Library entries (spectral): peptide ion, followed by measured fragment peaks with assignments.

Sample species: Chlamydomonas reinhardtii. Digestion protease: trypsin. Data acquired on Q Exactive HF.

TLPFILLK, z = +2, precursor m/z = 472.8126
101.071 (2)  129.102 (2) [y1-H2O]  130.086 (2) [y1-NH3]  143.118 (2)  147.113 (4) [y1]
187.144 (54) [a2]  199.180 (2) [internal IL-CO]  215.139 (6) [b2]  217.133 (10) [internal PF-CO]  227.175 (4) [internal IL]
245.128 (25) [internal PF]  260.197 (8) [y2]  261.159 (3) [internal FI]  330.218 (2)  358.212 (55) [internal LPF]
373.280 (15) [y3]  374.240 (6)  443.301 (16)  486.365 (20) [y4]  556.388 (7)
584.379 (11) [internal PFILL]  633.433 (38) [y5]  730.485 (100) [y6]
Reliability: almost certain